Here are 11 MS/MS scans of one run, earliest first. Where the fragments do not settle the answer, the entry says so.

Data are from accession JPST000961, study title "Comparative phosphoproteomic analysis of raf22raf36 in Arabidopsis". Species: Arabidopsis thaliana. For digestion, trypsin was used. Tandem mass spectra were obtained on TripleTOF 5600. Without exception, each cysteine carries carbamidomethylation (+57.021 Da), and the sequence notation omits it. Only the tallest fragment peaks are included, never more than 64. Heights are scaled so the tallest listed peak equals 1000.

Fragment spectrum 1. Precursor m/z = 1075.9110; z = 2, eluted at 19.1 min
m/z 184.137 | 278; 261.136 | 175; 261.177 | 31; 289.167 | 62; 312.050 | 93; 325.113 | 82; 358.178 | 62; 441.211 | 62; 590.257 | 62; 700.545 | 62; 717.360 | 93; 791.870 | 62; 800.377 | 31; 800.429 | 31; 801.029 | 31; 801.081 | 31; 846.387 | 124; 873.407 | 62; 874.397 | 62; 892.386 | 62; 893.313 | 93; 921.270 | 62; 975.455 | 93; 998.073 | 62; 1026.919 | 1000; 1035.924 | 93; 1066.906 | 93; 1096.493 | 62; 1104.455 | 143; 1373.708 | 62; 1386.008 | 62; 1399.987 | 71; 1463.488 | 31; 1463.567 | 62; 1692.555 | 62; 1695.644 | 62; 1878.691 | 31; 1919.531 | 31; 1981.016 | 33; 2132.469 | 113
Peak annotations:
* 1026.92 = precursor-H3PO4++
* 846.39 = y8+
* 717.36 = y7+
* 975.46 = y9+
* 1066.91 = precursor-H2O++
* 289.17 = y3+
* 358.18 = b3+
* 590.26 = b5-H3PO4+
* 1463.57 = y13+
* 1692.56 = b13+
* 1695.64 = y15-H3PO4+
* 1878.69 = b17-H3PO4+
Interpretation: SNRYS(ph)DEDEEEEEVAGGR, probability 85%

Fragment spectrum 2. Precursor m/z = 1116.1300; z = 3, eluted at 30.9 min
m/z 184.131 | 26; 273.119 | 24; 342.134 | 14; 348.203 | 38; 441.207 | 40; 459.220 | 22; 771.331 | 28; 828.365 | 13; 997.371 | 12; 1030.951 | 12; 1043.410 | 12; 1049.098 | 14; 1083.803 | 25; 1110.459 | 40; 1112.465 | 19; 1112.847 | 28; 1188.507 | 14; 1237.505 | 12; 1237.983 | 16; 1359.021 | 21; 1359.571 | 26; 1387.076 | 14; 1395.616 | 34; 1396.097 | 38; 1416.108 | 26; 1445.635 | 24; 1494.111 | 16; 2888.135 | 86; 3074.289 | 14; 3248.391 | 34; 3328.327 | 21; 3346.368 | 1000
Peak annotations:
* 3346.37 = precursor+
* 2888.14 = y28+
* 441.21 = b5-H2O+
* 1110.46 = precursor-NH3+++
* 1395.62 = y28-H3PO4++
* 771.33 = y14++
* 273.12 = b3+
* 459.22 = b5+
* 1494.11 = y29++
* 1049.10 = y31+++
* 1188.51 = b13+
* 3074.29 = y30+
* 828.37 = y8-H3PO4+
* 1237.51 = y23++
* 997.37 = y9+
* 1030.95 = y20-H3PO4++
Interpretation: SNASVGNGSVEDANTDASEVSKDDAGPAS(ph)EEEK, probability 85%

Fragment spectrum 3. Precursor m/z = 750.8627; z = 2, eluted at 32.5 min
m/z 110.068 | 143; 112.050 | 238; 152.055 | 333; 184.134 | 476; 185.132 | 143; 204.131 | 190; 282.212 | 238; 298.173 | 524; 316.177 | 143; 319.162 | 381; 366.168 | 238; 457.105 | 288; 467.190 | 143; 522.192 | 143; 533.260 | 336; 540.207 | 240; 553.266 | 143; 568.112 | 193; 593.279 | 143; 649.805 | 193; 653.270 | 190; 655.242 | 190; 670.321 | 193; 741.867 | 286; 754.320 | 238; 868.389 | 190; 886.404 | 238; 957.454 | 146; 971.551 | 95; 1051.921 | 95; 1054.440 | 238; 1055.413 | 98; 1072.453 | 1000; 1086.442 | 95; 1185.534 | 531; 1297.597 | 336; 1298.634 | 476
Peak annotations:
* 1072.45 = y10+
* 1185.53 = y11+
* 298.17 = b3-H2O+
* 1298.63 = y12+
* 319.16 = y3+
* 533.26 = y5+
* 1297.60 = b12+
* 741.87 = precursor-H2O++
* 886.40 = y8+
* 1054.44 = y10-H2O+
* 649.81 = y12++
* 670.32 = y6+
* 204.13 = y2+
* 868.39 = y8-H2O+
* 467.19 = internal HDVD
* 593.28 = y11++
* 1055.41 = y10-NH3+
Interpretation: TTLIDASEHDVDGK, probability 99%

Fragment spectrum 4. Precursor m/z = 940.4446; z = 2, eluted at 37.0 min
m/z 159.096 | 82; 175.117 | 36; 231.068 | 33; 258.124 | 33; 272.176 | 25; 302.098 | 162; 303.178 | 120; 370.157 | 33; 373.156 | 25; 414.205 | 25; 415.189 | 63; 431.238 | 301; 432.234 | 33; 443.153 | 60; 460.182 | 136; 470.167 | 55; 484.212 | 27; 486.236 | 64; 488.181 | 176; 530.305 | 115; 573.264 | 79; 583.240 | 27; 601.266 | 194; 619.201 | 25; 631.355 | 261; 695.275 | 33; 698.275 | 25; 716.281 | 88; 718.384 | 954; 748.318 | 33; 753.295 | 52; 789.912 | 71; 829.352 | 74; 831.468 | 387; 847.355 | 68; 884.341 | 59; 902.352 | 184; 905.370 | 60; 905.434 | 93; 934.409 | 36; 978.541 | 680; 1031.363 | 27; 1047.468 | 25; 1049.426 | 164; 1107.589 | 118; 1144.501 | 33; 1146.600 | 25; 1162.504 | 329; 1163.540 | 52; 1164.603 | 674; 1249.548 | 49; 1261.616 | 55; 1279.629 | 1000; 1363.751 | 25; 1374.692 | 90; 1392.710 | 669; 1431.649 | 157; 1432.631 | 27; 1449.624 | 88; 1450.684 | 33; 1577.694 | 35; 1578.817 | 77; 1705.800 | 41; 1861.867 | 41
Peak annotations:
* 1279.63 = y11+
* 718.38 = y6+
* 978.54 = y8+
* 1164.60 = y10+
* 1392.71 = y12+
* 831.47 = y7+
* 1162.50 = b10+
* 431.24 = y3+
* 631.36 = y5+
* 601.27 = b5+
* 902.35 = b8+
* 488.18 = b4+
* 1049.43 = b9+
* 302.10 = b3+
* 1431.65 = b13-H2O+
* 460.18 = a4+
* 303.18 = y2+
* 1107.59 = y9+
* 530.31 = y4+
* 1374.69 = y12-H2O+
* 716.28 = b6+
* 573.26 = a5+
* 1578.82 = y13+
* 789.91 = y13++
* 486.24 = internal DAWL
* 884.34 = b8-H2O+
* 1261.62 = y11-H2O+
* 470.17 = b4-H2O+
* 1249.55 = b11+
* 1705.80 = b15+
* 175.12 = y1+
* 1577.69 = b14+
* 258.12 = internal AW
* 1144.50 = b10-H2O+
* 583.24 = b5-H2O+
* 1146.60 = y10-H2O+
* 414.21 = y3-NH3+
* 698.28 = b6-H2O+
Interpretation: DDAWLDGEFISTVQQR, probability 99%

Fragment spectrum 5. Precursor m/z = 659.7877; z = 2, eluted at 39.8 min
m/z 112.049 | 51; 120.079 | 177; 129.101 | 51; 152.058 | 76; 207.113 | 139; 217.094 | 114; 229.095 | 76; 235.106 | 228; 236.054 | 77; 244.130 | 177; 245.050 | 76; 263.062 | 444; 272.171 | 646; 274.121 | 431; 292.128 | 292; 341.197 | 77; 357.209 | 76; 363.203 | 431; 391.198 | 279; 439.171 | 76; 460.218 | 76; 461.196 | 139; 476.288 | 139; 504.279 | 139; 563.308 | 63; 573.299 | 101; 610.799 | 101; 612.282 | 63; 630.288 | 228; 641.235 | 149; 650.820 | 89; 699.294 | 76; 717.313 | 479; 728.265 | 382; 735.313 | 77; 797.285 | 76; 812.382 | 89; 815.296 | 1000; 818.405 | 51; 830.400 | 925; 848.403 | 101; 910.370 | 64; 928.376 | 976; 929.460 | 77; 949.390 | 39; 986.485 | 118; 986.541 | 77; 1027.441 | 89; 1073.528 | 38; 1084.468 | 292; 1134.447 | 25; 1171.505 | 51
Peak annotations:
* 815.30 = y7+
* 928.38 = y8+
* 830.40 = y8-H3PO4+
* 272.17 = y2+
* 717.31 = y7-H3PO4+
* 274.12 = b3-H2O+
* 363.20 = a4+
* 728.27 = y6+
* 1084.47 = y10+
* 292.13 = b3+
* 391.20 = b4+
* 235.11 = b2+
* 630.29 = y6-H3PO4+
* 120.08 = imm. F
* 244.13 = internal SGV
* 641.24 = y5+
* 207.11 = a2+
* 476.29 = a5+
* 504.28 = b5+
* 986.49 = y10-H3PO4+
* 217.09 = b2-H2O+
* 573.30 = b6-H2O+
* 610.80 = precursor-H3PO4++
* 1027.44 = y9+
* 929.46 = y9-H3PO4+
* 341.20 = y3-H3PO4+
* 439.17 = y3+
* 797.29 = y7-H2O+
* 910.37 = y8-H2O+
* 1171.51 = y11+
* 1073.53 = y11-H3PO4+
Interpretation: FSGVLSSSDS(ph)PR, probability 99%

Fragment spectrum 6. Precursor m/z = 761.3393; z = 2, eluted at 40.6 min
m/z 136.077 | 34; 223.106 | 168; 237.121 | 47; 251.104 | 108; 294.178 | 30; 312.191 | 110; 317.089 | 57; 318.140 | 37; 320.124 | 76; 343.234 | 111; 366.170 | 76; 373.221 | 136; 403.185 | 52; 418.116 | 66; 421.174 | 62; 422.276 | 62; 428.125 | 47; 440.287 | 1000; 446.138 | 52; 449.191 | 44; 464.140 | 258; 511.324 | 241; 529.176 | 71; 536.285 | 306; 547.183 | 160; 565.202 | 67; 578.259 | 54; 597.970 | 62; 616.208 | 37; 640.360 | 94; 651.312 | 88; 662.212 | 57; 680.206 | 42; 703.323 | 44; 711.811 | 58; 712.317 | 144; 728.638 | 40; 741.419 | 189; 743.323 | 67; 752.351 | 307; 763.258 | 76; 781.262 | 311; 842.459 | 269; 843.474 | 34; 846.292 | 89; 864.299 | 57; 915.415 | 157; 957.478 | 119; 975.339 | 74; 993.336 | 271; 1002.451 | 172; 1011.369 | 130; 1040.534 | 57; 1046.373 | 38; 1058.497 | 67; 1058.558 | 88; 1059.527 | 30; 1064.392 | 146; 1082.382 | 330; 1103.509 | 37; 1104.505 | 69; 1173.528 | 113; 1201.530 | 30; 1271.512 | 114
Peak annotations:
* 440.29 = y4+
* 1082.38 = b9+
* 993.34 = b8-H2O+
* 511.32 = y5+
* 1064.39 = b9-H2O+
* 1011.37 = b8+
* 422.28 = y4-H2O+
* 421.17 = b4+
* 428.13 = internal M(ox)S(ph)L
* 136.08 = imm. Y
Interpretation: AFSDM(ox)S(ph)LYAVPPK, probability 45%; AFSDM(ox)S(ph)LYAPVPK, probability 20%; AFSDM(ox)SLY(ph)AVPPK, probability 10%

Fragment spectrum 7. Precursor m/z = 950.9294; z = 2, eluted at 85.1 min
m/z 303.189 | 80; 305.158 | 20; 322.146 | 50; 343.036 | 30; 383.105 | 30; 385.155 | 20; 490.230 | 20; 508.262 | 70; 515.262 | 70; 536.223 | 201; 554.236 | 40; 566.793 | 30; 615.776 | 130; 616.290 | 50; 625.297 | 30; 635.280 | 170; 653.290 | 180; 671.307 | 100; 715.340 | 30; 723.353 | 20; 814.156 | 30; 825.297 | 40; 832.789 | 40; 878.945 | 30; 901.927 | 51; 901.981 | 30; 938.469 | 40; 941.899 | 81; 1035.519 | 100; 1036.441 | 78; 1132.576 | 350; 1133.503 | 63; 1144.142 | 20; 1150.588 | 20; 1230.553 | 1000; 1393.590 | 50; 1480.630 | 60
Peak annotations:
* 1230.55 = y11+
* 1132.58 = y11-H3PO4+
* 653.29 = b6-H2O+
* 615.78 = y11++
* 671.31 = b6+
* 1035.52 = y10-H3PO4+
* 1036.44 = y9+
* 515.26 = y4+
* 1133.50 = y10+
* 1480.63 = y13+
* 901.93 = precursor-H3PO4++
* 322.15 = b3+
* 1393.59 = y12+
* 938.47 = y9-H3PO4+
* 566.79 = y11-H3PO4++
* 490.23 = b5-H2O+
Interpretation: SSFVSYPPPGSIS(ph)PDQR, probability 75%; SSFVSYPPPGS(ph)ISPDQR, probability 15%
Same sequence; the site is what is uncertain.

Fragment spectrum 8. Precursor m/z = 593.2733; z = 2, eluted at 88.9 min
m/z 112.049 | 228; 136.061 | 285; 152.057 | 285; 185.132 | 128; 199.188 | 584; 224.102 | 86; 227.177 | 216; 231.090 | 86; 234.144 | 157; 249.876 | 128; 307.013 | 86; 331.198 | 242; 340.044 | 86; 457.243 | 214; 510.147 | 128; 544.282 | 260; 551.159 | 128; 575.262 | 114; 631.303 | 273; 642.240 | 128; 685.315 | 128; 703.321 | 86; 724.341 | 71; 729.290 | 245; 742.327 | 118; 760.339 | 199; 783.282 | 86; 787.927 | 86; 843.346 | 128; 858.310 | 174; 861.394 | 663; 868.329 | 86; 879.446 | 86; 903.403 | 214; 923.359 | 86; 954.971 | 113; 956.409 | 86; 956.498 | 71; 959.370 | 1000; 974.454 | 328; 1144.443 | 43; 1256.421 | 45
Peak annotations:
* 959.37 = y9+
* 861.39 = y9-H3PO4+
* 631.30 = y7-H3PO4+
* 544.28 = precursor-H3PO4++
* 729.29 = y7+
* 331.20 = y3+
* 227.18 = b2+
* 457.24 = y5-H3PO4+
* 760.34 = y8-H3PO4+
* 858.31 = y8+
* 234.14 = y2+
* 642.24 = y6+
Interpretation: LITESSGS(ph)PSK, probability 95%

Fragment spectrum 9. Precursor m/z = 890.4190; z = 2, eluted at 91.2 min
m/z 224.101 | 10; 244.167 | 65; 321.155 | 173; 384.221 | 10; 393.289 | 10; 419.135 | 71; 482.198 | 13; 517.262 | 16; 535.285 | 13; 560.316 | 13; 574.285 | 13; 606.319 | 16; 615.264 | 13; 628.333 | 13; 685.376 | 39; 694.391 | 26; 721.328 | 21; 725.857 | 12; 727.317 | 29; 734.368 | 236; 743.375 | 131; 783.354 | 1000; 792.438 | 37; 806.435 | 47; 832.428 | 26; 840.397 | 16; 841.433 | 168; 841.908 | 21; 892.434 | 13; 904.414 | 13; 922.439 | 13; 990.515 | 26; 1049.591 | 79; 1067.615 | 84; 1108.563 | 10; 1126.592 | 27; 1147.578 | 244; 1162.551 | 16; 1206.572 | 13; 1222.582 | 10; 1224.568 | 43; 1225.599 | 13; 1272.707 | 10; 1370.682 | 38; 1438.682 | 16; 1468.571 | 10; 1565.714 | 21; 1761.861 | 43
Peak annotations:
* 783.35 = y15++
* 1147.58 = y11+
* 734.37 = y15-H3PO4++
* 841.43 = precursor-H3PO4++
* 1049.59 = y11-H3PO4+
* 419.14 = internal PPGS(ph)
* 244.17 = y2+
* 1370.68 = y14-H3PO4+
* 727.32 = y7+
* 1565.71 = y15+
* 840.40 = y8+
* 517.26 = y10-NH3++
* 1438.68 = b15-H3PO4+
* 482.20 = y4+
* 535.29 = b6-H3PO4+
* 574.29 = y11++
* 615.26 = b6-H2O+
* 922.44 = b9-H2O+
* 384.22 = y4-H3PO4+
Interpretation: LTPPGS(ph)PPILSASGT(ph)PK, probability 75%; LTPPGS(ph)PPILS(ph)ASGTPK, probability 10%
Same sequence; the site is what is uncertain.

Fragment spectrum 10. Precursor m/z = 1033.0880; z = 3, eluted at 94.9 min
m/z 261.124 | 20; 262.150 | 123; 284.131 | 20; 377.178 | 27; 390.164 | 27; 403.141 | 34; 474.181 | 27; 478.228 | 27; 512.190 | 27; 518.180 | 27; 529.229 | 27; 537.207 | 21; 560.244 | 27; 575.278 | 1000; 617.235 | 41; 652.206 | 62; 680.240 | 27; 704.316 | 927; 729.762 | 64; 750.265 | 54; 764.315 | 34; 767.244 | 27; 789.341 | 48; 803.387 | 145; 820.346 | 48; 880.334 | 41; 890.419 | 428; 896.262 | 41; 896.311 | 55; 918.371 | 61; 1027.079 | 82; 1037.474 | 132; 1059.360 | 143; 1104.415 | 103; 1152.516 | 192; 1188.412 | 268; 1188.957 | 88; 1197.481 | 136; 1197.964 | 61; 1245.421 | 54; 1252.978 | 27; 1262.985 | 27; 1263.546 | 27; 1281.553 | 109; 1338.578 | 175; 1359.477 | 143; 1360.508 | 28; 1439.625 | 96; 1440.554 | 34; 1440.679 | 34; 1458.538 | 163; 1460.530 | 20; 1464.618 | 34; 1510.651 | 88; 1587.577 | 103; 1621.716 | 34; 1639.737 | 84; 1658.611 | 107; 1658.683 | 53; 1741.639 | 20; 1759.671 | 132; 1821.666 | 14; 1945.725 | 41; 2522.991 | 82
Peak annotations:
* 575.28 = y5+
* 704.32 = y6+
* 890.42 = y8+
* 1188.41 = b9+
* 1152.52 = y10+
* 1338.58 = y12+
* 1458.54 = b12+
* 803.39 = y7+
* 1359.48 = b11+
* 1059.36 = b8+
* 1037.47 = y9+
* 1759.67 = b15+
* 262.15 = y2+
* 1281.55 = y11+
* 1658.61 = b14+
* 1587.58 = b13+
* 1439.63 = y13+
* 1510.65 = y14+
* 1639.74 = y15+
* 1027.08 = precursor-H2O+++
* 2522.99 = b22+
* 896.31 = b7+
* 1245.42 = b10+
* 820.35 = y15++
* 1945.73 = b17+
* 1621.72 = y15-H2O+
* 1440.55 = b12-H2O+
* 377.18 = y3+
* 390.16 = b3+
* 478.23 = y4+
* 767.24 = b6+
* 1263.55 = y11-H2O+
* 537.21 = b4+
* 261.12 = b2+
* 1741.64 = b15-H2O+
Interpretation: M(ox)LEM(ox)DDEYEGNVEATGEDFSVEPTDSR, probability 99%

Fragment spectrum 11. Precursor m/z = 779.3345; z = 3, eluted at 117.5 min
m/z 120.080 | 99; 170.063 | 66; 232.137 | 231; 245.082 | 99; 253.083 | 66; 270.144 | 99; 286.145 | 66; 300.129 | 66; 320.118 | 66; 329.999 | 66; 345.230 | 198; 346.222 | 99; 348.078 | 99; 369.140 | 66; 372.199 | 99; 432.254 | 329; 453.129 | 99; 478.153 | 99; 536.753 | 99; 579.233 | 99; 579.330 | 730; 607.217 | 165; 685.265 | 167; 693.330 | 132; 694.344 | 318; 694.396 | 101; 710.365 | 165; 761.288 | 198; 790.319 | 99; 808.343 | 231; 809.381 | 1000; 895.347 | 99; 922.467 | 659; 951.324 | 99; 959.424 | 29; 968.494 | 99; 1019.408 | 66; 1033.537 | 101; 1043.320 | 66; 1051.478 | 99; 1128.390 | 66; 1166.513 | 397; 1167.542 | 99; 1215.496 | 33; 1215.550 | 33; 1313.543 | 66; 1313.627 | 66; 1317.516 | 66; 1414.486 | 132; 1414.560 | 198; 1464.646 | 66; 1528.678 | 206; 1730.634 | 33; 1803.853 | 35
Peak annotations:
* 809.38 = y7+
* 579.33 = y5+
* 922.47 = y8+
* 1166.51 = y10+
* 432.25 = y4+
* 694.34 = y6+
* 232.14 = y2+
* 1528.68 = y13+
* 345.23 = y3+
* 1414.49 = b13+
* 790.32 = b8-H2O+
* 120.08 = imm. F
* 270.14 = internal PTA
* 478.15 = internal SQM(ox)D
* 895.35 = b9+
* 1051.48 = y9+
* 1313.54 = y11+
* 1464.65 = y13-CH4SO+
Interpretation: ASVNS(ph)PTASQM(ox)DELDDFSIGR, probability 75%; AS(ph)VNSPTASQM(ox)DELDDFSIGR, probability 10%
Same sequence; the site is what is uncertain.